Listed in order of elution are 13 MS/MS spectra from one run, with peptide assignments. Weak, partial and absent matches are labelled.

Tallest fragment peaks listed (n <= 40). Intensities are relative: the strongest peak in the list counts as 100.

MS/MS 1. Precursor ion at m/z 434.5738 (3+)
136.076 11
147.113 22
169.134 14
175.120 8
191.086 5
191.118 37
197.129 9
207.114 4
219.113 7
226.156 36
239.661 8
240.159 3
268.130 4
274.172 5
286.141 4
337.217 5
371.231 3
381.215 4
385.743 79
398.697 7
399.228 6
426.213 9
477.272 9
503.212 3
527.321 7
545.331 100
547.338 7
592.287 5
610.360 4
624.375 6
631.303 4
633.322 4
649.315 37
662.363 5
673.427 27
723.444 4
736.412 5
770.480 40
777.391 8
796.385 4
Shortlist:
  QAKPVDDFRPK selected as M+1 [0.55]
Precursor neutral mass: 1300.700 Da (M+1 peak)
Identified fragments: 226.16 y2-H2O | 147.11 y1 | 777.39 y6 | 547.34 y4 | 662.36 y5 | 274.17 y4^2+

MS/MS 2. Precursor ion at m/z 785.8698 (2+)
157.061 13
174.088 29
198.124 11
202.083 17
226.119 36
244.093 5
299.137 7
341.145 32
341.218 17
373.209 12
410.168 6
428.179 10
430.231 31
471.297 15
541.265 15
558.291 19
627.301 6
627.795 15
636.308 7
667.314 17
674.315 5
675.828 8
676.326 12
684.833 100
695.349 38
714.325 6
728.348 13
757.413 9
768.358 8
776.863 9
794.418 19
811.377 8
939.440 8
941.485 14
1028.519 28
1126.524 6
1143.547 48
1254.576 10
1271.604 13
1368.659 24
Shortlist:
  NSPQDSFVHQGPEK selected as M+1 [0.99]
Modifications: none
Intensity explained: 86%
Precursor neutral mass: 1569.725 Da (M+1 peak)
Stretches of unproven order: P12-K14
Identified fragments: 684.83 y12^2+ | 1143.55 y10 | 695.35 y6 | 226.12 internal PQ | 341.15 internal PQD | 430.23 y4 | 174.09 a2 | 1028.52 y9 | 1368.66 y12 | 558.29 y5 | 794.42 y7 | 202.08 b2 | 541.27 y5-NH3 | 627.80 y11-NH3^2+ | 941.49 y8 | 1271.60 y11 | 728.35 y13^2+ | 373.21 y3 | 676.33 y12-NH3^2+ | 198.12 internal PQ-CO | 428.18 internal SPQD | 1254.58 y11-NH3 | 776.86 parent-NH3^2+ | 675.83 y12-H2O^2+ | 299.14 b3 | 636.31 y11^2+ | 627.30 y11-H2O^2+ | 1126.52 y10-NH3 | 410.17 b4-NH3 | 674.32 internal PQDSFV | 244.09 internal QD

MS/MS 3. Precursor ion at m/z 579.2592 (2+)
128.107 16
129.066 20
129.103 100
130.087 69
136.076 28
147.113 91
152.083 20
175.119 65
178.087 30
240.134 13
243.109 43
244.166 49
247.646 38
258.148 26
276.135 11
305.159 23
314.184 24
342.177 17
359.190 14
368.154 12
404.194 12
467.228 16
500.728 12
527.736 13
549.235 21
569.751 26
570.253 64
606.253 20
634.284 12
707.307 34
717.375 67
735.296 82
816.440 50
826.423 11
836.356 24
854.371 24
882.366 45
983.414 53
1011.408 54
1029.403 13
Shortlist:
  (ac)-YERDEFEK [0.70]
Precursor neutral mass: 1156.504 Da
Identified fragments: 129.10 y1-H2O | 147.11 y1 | 735.30 b5 | 130.09 y1-NH3 | 570.25 parent-H2O^2+ | 1011.41 b7 | 983.41 a7 | 882.37 b6 | 178.09 a1 | 136.08 immonium Y | 258.15 y2-H2O | 854.37 a6 | 606.25 b4 | 368.15 b5^2+

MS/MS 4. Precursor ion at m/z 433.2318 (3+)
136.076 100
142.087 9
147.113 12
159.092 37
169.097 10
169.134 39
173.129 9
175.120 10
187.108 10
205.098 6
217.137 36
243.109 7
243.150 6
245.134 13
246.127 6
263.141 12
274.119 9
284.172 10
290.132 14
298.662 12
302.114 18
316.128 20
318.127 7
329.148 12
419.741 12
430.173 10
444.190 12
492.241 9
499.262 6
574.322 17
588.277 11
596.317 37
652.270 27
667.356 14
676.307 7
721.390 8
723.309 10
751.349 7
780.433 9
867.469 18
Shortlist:
  IMWSLAPNTHK [0.99]
Modifications: none
Intensity explained: 32%
Precursor neutral mass: 1296.674 Da
Stretches of unproven order: I1-M2, N8-T9
Identified fragments: 596.32 y5 | 159.09 immonium W | 217.14 a2 | 867.47 y8 | 667.36 y6 | 245.13 b2 | 147.11 y1 | 298.66 y5^2+ | 284.17 y2 | 780.43 y7 | 499.26 y4

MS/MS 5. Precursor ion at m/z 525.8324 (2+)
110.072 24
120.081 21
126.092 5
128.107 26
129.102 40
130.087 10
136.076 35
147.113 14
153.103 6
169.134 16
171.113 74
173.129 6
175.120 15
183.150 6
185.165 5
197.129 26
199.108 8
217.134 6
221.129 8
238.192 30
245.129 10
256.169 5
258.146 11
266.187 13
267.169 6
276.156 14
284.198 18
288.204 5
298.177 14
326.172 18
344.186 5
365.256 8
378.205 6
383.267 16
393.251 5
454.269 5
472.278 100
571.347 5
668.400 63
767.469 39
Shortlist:
  (ac)-IKVPVPVEK [0.85]
Modifications: acetylation on the N-terminus
Intensity explained: 61%
Precursor neutral mass: 1049.650 Da
Stretches of unproven order: I1-K2, P6-V7
Identified fragments: 472.28 y4 | 668.40 y6 | 129.10 y1-H2O | 767.47 y7 | 197.13 internal VP | 128.11 a1 | 284.20 b2 | 326.17 internal PVE | 169.13 internal VP-CO | 383.27 b3 | 147.11 y1 | 276.16 y2 | 266.19 b2-H2O | 258.15 y2-H2O | 130.09 y1-NH3 | 365.26 b3-H2O | 267.17 b2-NH3 | 393.25 internal VPVP | 571.35 y5 | 454.27 y4-H2O

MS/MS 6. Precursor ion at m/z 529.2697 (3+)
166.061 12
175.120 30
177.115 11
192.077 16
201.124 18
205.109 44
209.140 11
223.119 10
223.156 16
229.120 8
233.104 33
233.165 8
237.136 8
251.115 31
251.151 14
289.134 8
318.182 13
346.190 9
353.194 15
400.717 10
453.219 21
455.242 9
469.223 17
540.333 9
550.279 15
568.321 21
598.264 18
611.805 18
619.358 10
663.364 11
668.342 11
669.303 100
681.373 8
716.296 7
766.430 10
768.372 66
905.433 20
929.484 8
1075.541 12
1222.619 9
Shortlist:
  (ac)-AHIFGLHVAEYMR [0.85]
Modifications: acetylation on the N-terminus
Intensity explained: 73%
Precursor neutral mass: 1584.787 Da
Stretches of unproven order: A1-H2, G5-L6, Y11-M12
Identified fragments: 669.30 y5 | 768.37 y6 | 233.10 b2-H2O | 251.12 b2 | 175.12 y1 | 453.22 y7^2+ | 905.43 y7 | 598.26 y4 | 611.81 y10^2+ | 469.22 y3 | 223.16 internal HI-CO | 550.28 b5-H2O | 251.15 internal HI | 318.18 internal IFG | 1075.54 y9 | 209.14 internal HV-CO | 663.36 b6-H2O | 668.34 y11^2+ | 223.12 a2 | 400.72 b7-H2O^2+ | 455.24 internal HIFG | 346.19 b3-H2O | 1222.62 y10 | 237.14 internal HV | 681.37 b6 | 289.13 y2-NH3

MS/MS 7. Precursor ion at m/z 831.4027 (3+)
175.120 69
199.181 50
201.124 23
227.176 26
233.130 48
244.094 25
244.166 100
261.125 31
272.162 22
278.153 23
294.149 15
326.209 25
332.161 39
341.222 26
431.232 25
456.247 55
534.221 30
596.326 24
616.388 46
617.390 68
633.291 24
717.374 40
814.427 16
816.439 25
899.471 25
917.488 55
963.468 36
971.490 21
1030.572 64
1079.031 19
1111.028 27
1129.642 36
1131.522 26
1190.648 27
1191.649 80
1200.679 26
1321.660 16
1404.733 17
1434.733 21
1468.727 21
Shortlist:
  SAISGGYGTMVFTKEPMVNLDM(ox)K [0.35]
  SAISGGYGTMVFTKEPM(ox)VNLDMK [0.25]
Localization is not certain.
Precursor neutral mass: 2491.186 Da
Identified fragments for the first candidate: 244.17 a3 | 963.47 y8 | 1111.03 y20^2+ | 899.47 y8-CH4SO | 272.16 b3 | 1468.73 y12 | 1079.03 y20-CH4SO^2+ | 1404.73 y12-CH4SO | 1321.66 y11 | 294.15 y2

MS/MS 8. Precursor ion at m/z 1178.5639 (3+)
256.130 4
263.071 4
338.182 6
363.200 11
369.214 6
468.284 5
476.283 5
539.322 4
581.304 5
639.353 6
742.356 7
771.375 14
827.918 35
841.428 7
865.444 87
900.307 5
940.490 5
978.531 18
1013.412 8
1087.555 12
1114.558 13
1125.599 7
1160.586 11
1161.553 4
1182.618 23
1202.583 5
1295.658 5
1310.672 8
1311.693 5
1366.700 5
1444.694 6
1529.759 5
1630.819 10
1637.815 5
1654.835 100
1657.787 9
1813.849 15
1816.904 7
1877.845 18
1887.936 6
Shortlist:
  QADFVPVDPEDMYVAAKIPNQDFVVFQEYR selected as M+3 [0.55]
  Q(deam)ADFVPVDPEDMYVAAKIPNQDFVVFQEYR selected as M+2 [0.35]
Either deamidation, or the instrument picked a heavier isotope.
Precursor neutral mass: 3532.670 Da (M+3 peak)
Identified fragments for the first candidate: 1654.84 y13 | 827.92 y13^2+ | 771.38 y12^2+ | 1087.56 y8 | 1657.79 y28-NH3^2+ | 841.43 y6 | 742.36 y5 | 1444.69 y11 | 338.18 y2 | 1202.58 y9 | 940.49 y7 | 1637.82 y13-NH3

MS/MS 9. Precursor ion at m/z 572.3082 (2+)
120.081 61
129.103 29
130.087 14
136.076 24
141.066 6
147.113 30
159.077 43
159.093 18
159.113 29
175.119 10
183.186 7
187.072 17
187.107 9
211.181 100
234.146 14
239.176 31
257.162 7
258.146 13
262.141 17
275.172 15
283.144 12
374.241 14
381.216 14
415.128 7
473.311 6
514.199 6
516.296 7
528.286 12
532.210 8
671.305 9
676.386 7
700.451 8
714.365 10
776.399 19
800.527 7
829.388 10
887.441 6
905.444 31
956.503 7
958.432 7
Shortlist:
  (+26)-VLEGMDVVQK [0.85]
Modifications: an acetaldehyde adduct on the N-terminus
Intensity explained: 54%
Precursor neutral mass: 1142.602 Da
Stretches of unproven order: V1-L2, G4-D6
Identified fragments: 211.18 a2 | 159.08 internal EG-CO | 239.18 b2 | 905.44 y8 | 147.11 y1 | 129.10 y1-H2O | 776.40 y7 | 187.07 internal EG | 275.17 y2 | 374.24 y3 | 130.09 y1-NH3 | 258.15 y2-NH3 | 671.31 b6 | 257.16 y2-H2O | 473.31 y4

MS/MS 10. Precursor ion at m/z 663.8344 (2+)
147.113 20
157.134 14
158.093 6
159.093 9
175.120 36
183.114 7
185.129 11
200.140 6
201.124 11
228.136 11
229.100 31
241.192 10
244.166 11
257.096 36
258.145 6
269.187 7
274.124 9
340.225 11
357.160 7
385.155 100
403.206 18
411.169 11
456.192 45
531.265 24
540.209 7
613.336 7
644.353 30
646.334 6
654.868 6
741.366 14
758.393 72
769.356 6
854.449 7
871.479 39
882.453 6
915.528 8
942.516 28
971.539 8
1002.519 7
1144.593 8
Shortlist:
  C(pyrocam)LQALNLQNNR [0.75]
Precursor neutral mass: 1325.654 Da
Identified fragments: 385.16 b3 | 758.39 y6 | 456.19 b4 | 871.48 y7 | 257.10 b2 | 175.12 y1 | 229.10 a2 | 644.35 y5 | 942.52 y8 | 531.27 y4 | 403.21 y3 | 157.13 internal AL-CO | 741.37 y6-NH3 | 228.14 internal LN | 185.13 internal AL | 357.16 a3 | 854.45 y7-NH3 | 200.14 internal LN-CO | 158.09 y1-NH3

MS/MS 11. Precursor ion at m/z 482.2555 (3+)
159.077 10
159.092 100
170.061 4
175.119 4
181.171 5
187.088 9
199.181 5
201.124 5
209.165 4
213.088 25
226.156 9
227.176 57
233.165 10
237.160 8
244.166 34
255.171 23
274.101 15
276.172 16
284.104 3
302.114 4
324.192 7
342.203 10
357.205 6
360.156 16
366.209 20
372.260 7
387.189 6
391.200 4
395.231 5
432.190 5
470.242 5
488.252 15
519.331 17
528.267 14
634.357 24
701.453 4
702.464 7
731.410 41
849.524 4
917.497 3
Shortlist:
  (ac)-VLSADWPDFKPK [0.90]
Modifications: acetylation on the N-terminus
Intensity explained: 88%
Precursor neutral mass: 1443.745 Da
Stretches of unproven order: V1-L2, A4-D5, P11-K12
Identified fragments: 159.09 immonium W | 227.18 a2 | 731.41 y6 | 244.17 y2 | 213.09 internal PD | 634.36 y5 | 255.17 b2 | 366.21 y6^2+ | 519.33 y4 | 276.17 internal FK | 360.16 internal PDF | 274.10 internal SAD | 488.25 internal PDFK | 528.27 b5 | 342.20 b3 | 159.08 internal SA | 226.16 y2-H2O | 237.16 b2-H2O | 324.19 b3-H2O | 372.26 y3 | 357.21 y6-H2O^2+ | 387.19 internal LSAD | 395.23 b4-H2O | 201.12 internal LS | 391.20 internal DFK | 302.11 internal DW | 917.50 y7

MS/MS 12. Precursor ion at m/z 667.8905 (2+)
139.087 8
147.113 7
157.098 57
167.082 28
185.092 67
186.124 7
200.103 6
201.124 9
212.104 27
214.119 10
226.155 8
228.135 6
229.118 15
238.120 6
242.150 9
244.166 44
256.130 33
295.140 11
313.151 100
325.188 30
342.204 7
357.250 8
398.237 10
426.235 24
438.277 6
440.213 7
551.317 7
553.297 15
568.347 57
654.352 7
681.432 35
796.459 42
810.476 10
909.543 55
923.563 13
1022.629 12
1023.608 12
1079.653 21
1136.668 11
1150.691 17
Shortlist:
  (ac)-AAAGLLDLPNLPK [0.80]
Precursor neutral mass: 1333.766 Da
Identified fragments: 313.15 b4 | 185.09 b2 | 568.35 y5 | 157.10 a2 | 909.54 y8 | 244.17 y2 | 796.46 y7 | 681.43 y6 | 256.13 b3 | 325.19 internal LPN | 167.08 b2-H2O | 212.10 internal PN | 426.24 b5 | 1079.65 y10 | 1150.69 y11 | 229.12 internal LD | 1022.63 y9 | 295.14 b4-H2O | 242.15 internal AGL | 201.12 internal LD-CO | 226.16 y2-H2O | 357.25 y3 | 654.35 b7 | 342.20 internal LLD | 551.32 y5-NH3 | 440.21 internal DLPN | 147.11 y1 | 228.14 a3 | 200.10 internal AAG | 238.12 b3-H2O

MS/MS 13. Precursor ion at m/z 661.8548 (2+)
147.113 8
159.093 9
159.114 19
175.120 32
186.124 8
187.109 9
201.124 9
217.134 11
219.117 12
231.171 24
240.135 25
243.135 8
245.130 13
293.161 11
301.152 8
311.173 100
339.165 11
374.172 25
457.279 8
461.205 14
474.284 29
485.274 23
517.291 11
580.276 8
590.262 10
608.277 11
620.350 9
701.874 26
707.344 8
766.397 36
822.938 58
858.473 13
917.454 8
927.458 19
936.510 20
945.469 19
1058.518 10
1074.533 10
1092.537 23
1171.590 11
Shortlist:
  GKDLAPFESFVL [0.90]
Modifications: none
Intensity explained: 19%
Precursor neutral mass: 1321.695 Da
Stretches of unproven order: G1-K2, L4-A5, P6-S9, V11-L12
Identified fragments: 231.17 y2 | 1092.54 b10 | 485.27 b5 | 927.46 b9-H2O | 945.47 b9 | 1074.53 b10-H2O | 186.12 b2 | 301.15 b3 | 457.28 a5

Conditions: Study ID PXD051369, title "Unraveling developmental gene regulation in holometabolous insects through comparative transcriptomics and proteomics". Origin (species): Bombyx mori. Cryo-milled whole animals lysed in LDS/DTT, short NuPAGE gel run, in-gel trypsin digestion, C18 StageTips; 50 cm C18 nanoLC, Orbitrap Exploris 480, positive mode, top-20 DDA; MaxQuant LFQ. The sample: material: whole animal; time: pupa, day 3 post-pupation; stage: pupa. The digestion used trypsin. The fragmentation method was HCD, and the measurements were made on Orbitrap Exploris 480.